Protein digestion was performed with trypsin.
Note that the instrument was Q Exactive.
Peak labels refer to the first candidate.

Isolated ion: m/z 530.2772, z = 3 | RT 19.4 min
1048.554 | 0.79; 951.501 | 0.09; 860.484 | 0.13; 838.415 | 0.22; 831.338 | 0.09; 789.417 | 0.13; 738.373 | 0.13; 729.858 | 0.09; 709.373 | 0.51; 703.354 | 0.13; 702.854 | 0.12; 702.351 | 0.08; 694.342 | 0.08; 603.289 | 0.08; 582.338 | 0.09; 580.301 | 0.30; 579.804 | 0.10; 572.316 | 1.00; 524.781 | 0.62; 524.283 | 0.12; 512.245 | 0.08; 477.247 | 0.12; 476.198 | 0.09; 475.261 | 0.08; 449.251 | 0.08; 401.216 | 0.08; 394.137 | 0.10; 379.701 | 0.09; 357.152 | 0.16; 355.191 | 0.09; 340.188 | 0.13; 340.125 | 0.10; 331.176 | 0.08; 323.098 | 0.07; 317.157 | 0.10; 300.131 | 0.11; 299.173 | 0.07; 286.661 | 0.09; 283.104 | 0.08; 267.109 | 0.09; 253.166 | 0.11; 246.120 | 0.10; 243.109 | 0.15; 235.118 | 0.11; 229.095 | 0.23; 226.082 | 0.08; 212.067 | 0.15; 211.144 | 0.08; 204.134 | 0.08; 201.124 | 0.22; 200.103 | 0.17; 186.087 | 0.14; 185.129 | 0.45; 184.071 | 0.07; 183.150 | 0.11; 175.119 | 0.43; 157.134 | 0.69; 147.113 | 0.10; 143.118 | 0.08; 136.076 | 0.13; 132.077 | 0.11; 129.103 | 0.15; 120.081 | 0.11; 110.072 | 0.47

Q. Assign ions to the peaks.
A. 175.119 -> y1 +R; 475.261 -> y4 +SNV; 572.316 -> y5 +P; 286.661 -> y5 2+; 709.373 -> y6 +H; 355.191 -> y6 2+; 838.415 -> y7 +E; 951.501 -> y8 +L; 1048.554 -> y9 +P; 524.781 -> y9 2+; 702.854 -> y12 2+ +NNQ; 738.373 -> y13 2+ +A; 185.129 -> b2 +IA; 299.173 -> b3 +N; 579.804 -> y10-H2O 2+; 580.301 -> y10-NH3 2+; 694.342 -> y12-NH3 2+; 729.858 -> y13-NH3 2+; 157.134 -> a2; 183.150 -> int PL-CO; 186.087 -> int AN; 211.144 -> int PL; 229.095 -> int NN; 235.118 -> int HP; 243.109 -> int NQ; 267.109 -> int EH; 300.131 -> int ANN; 340.188 -> int PLE; 357.152 -> int NNQ; 477.247 -> int PLEH; 110.072 -> H immonium; 703.354 -> y12 2+ M+1

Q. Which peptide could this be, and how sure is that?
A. IANNQPLEHPSNVR (99%)